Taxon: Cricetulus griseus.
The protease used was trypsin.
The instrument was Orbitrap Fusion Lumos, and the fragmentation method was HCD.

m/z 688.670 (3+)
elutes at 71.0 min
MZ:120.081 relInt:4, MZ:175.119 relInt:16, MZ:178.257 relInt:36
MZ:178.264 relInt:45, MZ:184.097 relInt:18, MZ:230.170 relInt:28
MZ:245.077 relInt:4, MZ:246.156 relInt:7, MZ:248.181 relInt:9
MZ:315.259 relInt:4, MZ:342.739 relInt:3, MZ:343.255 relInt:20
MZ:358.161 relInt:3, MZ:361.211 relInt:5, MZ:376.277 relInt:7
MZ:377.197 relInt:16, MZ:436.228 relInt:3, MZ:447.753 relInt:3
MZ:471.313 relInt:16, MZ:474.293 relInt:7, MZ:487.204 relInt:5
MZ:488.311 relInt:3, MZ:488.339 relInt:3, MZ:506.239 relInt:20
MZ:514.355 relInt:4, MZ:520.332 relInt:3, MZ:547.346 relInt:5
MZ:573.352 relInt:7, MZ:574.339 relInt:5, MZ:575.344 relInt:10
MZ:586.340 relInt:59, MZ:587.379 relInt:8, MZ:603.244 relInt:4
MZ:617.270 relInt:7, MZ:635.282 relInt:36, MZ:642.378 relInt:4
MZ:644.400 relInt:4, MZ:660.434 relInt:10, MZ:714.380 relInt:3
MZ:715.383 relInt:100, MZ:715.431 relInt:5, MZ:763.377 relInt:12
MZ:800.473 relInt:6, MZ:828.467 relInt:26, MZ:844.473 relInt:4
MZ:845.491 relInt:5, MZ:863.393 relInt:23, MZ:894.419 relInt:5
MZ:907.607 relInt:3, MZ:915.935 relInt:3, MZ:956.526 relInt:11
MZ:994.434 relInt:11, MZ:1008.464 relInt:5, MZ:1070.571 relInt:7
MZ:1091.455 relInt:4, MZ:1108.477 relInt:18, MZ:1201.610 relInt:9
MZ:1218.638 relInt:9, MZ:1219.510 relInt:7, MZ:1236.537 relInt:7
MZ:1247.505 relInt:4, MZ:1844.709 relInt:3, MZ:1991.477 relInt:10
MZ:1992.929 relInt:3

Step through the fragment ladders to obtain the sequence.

The precursor ion at m/z 688.670 carries charge 3+, so its neutral mass is 2062.988 Da.

Take water plus a proton (19.018) as the start and read the y series from the C-terminus:
y1 175.119: +156.101 = R
y2 246.156: +71.037 = A
y3 377.197: +131.041 = M
y4 506.239: +129.042 = E
y5 635.282: +129.043 = E
y? 863.393: +228.111 = tentatively D + L/I, or E + V, or M + P, order unknown
y? 994.434: +131.041 = M
y? 1108.477: +114.043 = N
y? 1236.537: +128.060 = Q
From the last y ion up to MH+: 827.46 = a stretch of undetermined residues

From a start of one proton (1.007), the b ions read from the N-terminal end:
b1 343.255: +342.248 = L/I with the terminal +229.16
b2 471.313: +128.058 = Q
b3 586.340: +115.027 = D
b4 715.383: +129.043 = E
b5 828.467: +113.084 = L/I
b6 956.526: +128.059 = Q
b7 1070.571: +114.045 = N
b8 1201.610: +131.039 = M

Reading, N- to C-terminus: [TMT6plex]-LQDELQNM<228.111>EEMAR (unresolved stretches are given as masses). Mass does not tell L from I, so L stands for either.

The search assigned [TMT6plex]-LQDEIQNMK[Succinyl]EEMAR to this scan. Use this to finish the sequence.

228.111: K[Succinyl], 228.111 by calculation
Total: 2062.987 Da calculated, 2062.988 Da from the precursor.

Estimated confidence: 90%
Annotation: y_1 = 175.119 | y_2 = 246.156 | y_3 = 377.197 | y_4 = 506.239 | y_5 = 635.282 | y_6 = 863.393 | y_7 = 994.434 | y_8 = 1108.477 | y_9 = 1236.537 | b_1 = 343.255 | b_2 = 471.313 | b_3 = 586.340 | b_4 = 715.383 | b_5 = 828.467 | b_6 = 956.526 | b_7 = 1070.571 | b_8 = 1201.610 | y_5-H2O = 617.270 | y_8-NH3 = 1091.455 | y_9-NH3 = 1219.510 | a_1 = 315.259 | a_5 = 800.473 | internal DE = 245.077 | internal K[Succinyl]E = 358.161 | internal K[Succinyl]EE = 487.204 | internal NMK[Succinyl]E = 603.244 | tag ion = 230.170